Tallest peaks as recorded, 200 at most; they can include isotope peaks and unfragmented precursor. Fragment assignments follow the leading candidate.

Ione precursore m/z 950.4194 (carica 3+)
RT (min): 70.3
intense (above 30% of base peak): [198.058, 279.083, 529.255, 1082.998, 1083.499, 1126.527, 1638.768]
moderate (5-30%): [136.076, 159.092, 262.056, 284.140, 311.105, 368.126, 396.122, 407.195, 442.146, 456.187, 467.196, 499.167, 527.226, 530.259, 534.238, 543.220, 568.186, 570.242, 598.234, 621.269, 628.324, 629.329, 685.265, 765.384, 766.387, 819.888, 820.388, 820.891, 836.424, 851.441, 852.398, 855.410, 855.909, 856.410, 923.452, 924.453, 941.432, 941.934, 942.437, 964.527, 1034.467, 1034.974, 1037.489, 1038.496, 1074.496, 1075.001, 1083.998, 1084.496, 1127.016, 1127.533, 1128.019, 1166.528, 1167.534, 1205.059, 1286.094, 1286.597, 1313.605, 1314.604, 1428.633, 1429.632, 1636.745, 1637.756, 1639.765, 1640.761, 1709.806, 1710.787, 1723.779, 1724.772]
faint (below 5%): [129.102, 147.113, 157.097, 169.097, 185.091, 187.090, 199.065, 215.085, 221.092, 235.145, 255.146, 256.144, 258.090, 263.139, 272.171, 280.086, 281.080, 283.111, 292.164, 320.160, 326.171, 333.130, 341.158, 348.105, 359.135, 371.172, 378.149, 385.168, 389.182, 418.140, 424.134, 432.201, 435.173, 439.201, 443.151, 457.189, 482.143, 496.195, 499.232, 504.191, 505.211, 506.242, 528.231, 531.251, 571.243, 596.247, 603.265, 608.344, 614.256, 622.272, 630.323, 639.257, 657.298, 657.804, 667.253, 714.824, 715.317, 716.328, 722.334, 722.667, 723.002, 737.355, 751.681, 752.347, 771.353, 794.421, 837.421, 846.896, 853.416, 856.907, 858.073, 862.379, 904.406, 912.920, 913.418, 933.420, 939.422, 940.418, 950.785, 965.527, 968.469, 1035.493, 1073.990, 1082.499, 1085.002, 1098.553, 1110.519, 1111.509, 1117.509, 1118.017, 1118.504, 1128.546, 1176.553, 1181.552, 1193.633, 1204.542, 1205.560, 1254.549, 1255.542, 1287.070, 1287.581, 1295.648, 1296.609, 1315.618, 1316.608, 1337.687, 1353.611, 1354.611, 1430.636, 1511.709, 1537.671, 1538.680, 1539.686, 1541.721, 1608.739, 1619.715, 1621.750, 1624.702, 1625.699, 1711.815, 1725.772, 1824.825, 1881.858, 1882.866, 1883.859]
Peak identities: 272.17 [y2 +PR], 432.20 [y3 +C(+57.02)], 529.26 [y4 +P], 628.32 [y5 +V], 765.38 [y6 +H], 836.42 [y7 +A], 923.45 [y8 +S], 1037.49 [y9 +N], 1166.53 [y10 +E], 1313.61 [y11 +F], 657.30 [y11²⁺], 1428.63 [y12 +D], 714.82 [y12²⁺], 1541.72 [y13 +I], 771.35 [y13²⁺], 1638.77 [y14 +P], 819.89 [y14²⁺], 1709.81 [y15 +A], 855.41 [y15²⁺], 1824.83 [y16 +D], 912.92 [y16²⁺], 1881.86 [y17 +G], 941.43 [y17²⁺], 1034.47 [y18²⁺ +W], 1083.00 [y19²⁺ +P], 1286.09 [y23²⁺], 279.08 [b2 +MM(+15.99)], 442.15 [b3 +Y], 499.17 [b4 +G], 598.23 [b5 +V], 685.27 [b6 +S], 255.15 [y2-NH3], 1621.75 [y14-NH3], 846.90 [y15-NH3²⁺], 904.41 [y16-NH3²⁺], 1073.99 [y19-H2O²⁺], 1074.50 [y19-NH3²⁺], 1117.51 [y20-H2O²⁺], 215.09 [b2-CH4SO], 378.15 [b3-CH4SO], 424.13 [b3-H2O], 534.24 [b5-CH4SO], 621.27 [b6-CH4SO], 667.25 [b6-H2O], 1619.72 [b15-CH4SO], 570.24 [a5], 129.10 [int. GV-CO], 157.10 [int. GV], 169.10 [int. AP], 185.09 [int. SP], 221.09 [int. YG], 256.14 [int. PW-CO], 258.09 [int. PC(+57.02)], 283.11 [int. M(+15.99)Y-CO], 284.14 [int. PW], 311.11 [int. M(+15.99)Y], 320.16 [int. YGV], 326.17 [int. PID], 341.16 [int. PWG], 359.14 [int. WGD], 368.13 [int. M(+15.99)YG], 371.17 [int. SPW], 407.20 [int. YGVS], 456.19 [int. PWGD], 467.20 [int. M(+15.99)YGV], 527.23 [int. PWGDA], 716.33 [int. PIDFEN], 136.08 [immonium Y], 159.09 [immonium W], 280.09 [b2 iso1], 443.15 [b3 iso1], 457.19 [int. PWGD iso1], 528.23 [int. PWGDA iso1], 530.26 [y4 iso1], 571.24 [a5 iso1], 622.27 [b6-CH4SO iso1], 629.33 [y5 iso1], 657.80 [y11²⁺ iso1], 766.39 [y6 iso1], 820.39 [y14²⁺ iso1], 820.89 [y14²⁺ iso2], 837.42 [y7 iso1], 855.91 [y15²⁺ iso1], 856.41 [y15²⁺ iso2], 856.91 [y15²⁺ iso3], 913.42 [y16²⁺ iso1], 924.45 [y8 iso1], 941.93 [y17²⁺ iso1], 942.44 [y17²⁺ iso2], 1034.97 [y18²⁺ iso1], 1038.50 [y9 iso1], 1075.00 [y19-NH3²⁺ iso1], 1083.50 [y19²⁺ iso1], 1084.00 [y19²⁺ iso2], 1084.50 [y19²⁺ iso3], 1118.02 [y20-H2O²⁺ iso1], 1167.53 [y10 iso1], 1286.60 [y23²⁺ iso1], 1314.60 [y11 iso1], 1315.62 [y11 iso2], 1429.63 [y12 iso1], 1430.64 [y12 iso2], 1639.77 [y14 iso1], 1640.76 [y14 iso2], 1882.87 [y17 iso1], 1883.86 [y17 iso2]
Sequence: MM(+15.99)YGVSPWGDAPIDFENSAHVPC(+57.02)PR 70% or M(+15.99)MYGVSPWGDAPIDFENSAHVPC(+57.02)PR 30%
The doubt is over which residue is modified.
Protein: Acetyl-CoA carboxylase 1 (Acaca, Q5SWU9)
Measured neutral mass: 2848.236 Da

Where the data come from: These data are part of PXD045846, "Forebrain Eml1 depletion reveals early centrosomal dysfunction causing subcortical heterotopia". Sample: Mus musculus. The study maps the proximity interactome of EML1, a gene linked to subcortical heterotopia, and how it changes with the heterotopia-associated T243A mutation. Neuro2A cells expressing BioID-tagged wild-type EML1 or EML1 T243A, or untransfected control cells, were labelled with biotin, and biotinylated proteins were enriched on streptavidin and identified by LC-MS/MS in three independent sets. The protease here was trypsin. MS instrument: Q Exactive | fragmentation: HCD.